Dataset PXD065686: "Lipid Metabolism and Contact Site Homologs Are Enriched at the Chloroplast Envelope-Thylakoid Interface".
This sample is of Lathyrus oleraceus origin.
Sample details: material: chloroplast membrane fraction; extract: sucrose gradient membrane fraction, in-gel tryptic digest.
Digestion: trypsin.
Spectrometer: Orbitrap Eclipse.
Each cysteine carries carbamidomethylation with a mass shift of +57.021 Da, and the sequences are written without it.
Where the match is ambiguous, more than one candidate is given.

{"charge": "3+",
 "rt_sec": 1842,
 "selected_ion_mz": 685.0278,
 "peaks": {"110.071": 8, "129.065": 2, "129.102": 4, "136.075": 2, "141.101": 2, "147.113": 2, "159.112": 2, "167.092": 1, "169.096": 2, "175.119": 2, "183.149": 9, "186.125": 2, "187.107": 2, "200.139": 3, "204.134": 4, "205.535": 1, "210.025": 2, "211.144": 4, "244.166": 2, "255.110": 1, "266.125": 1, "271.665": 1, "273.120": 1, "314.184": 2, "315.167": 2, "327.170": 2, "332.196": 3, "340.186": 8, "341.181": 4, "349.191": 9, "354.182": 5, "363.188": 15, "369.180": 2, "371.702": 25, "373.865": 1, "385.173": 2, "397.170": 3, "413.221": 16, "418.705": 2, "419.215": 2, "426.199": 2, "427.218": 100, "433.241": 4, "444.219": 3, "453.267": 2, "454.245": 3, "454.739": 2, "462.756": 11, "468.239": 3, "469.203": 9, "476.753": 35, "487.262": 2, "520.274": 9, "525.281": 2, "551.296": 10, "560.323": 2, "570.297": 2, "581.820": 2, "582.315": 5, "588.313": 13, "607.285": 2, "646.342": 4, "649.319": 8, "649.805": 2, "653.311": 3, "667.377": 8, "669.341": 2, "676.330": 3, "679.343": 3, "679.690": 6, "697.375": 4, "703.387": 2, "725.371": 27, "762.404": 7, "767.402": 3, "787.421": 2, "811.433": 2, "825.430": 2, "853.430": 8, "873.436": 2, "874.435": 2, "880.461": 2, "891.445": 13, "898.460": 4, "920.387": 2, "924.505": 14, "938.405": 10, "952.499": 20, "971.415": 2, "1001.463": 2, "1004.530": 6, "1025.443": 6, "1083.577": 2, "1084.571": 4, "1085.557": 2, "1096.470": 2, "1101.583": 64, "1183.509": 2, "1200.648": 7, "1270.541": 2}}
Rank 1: RVSGSTHQVPIEIESTQGK (prob. 99%)
Elemental formula: C86H145N27O31
Theoretical neutral mass: 2052.0600 Da
Precursor mass error: +0.8 ppm
Explained intensity: 70%
Bond coverage: 14 of 18
Measured neutral mass: 2052.062 Da
Interpreted peaks: 110.071 -> immonium H, 129.102 -> y1-H2O, 147.113 -> y1, 183.149 -> internal PI-CO, 186.125 -> y2-H2O, 187.107 -> y2-NH3, 204.134 -> y2, 211.144 -> internal PI, 266.125 -> internal HQ, 314.184 -> y3-H2O, 315.167 -> y3-NH3, 332.196 -> y3, 340.186 -> internal PIE, 354.182 -> b7-H2O^2+, 363.188 -> b7^2+, 418.705 -> b8-NH3^2+, 427.218 -> b8^2+, 433.241 -> y4, 468.239 -> b9-NH3^2+, 476.753 -> b9^2+, 487.262 -> b5, 520.274 -> y5, 525.281 -> b10^2+, 551.296 -> y10^2+, 570.297 -> b6-H2O, 581.820 -> b11^2+, 582.315 -> internal PIEIE, 588.313 -> b6, 646.342 -> b12^2+, 649.319 -> y6, 697.375 -> a7, 725.371 -> b7, 762.404 -> y7, 767.402 -> b14^2+, 825.430 -> a8, 853.430 -> b8, 873.436 -> y8-H2O, 874.435 -> y8-H2O isotope, 891.445 -> y8, 924.505 -> a9, 952.499 -> b9, 1004.530 -> y9, 1083.577 -> y10-H2O, 1101.583 -> y10, 1200.648 -> y11